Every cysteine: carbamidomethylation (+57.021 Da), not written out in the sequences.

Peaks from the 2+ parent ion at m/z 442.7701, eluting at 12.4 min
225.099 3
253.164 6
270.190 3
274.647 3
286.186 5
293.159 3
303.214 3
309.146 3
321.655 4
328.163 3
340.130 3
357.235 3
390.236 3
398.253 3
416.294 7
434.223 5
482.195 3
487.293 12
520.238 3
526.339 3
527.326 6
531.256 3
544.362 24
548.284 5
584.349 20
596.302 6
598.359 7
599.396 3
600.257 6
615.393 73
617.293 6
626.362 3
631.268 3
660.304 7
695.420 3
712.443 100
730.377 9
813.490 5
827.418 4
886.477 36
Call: ATPAQIRK
ID confidence: 0.99
Other candidates: n/a
Molecular formula: C38H69N13O11
Precursor mass error: +1.9 ppm
Share of listed intensity explained: 58%
Bond coverage: 6 of 7
Source protein: ROS/MUCR transcriptional regulator MucR1 (mucR1, A0A0H3C569)
Protein positions: 57-64
Organism: Caulobacter vibrioides
Observed mass: 883.526 Da
Order taken from the database: R7-K8
Assignments: y6 712.443 | y5 615.393 | y4 544.362 | y5-17 598.359 | y3 416.294 | y4-17 527.326 | y7 813.490 | y2-17 286.186 | y6-17 695.420 | internal QIR 398.253 | internal IR 270.190 | y2 303.214

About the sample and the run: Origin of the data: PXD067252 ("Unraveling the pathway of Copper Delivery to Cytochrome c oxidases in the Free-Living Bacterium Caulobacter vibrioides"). The material is from Caulobacter vibrioides NA1000. Experimental condition: strain: NA1000; material: whole cells. Protein digestion was performed with trypsin. Spectrometer: timsTOF Pro.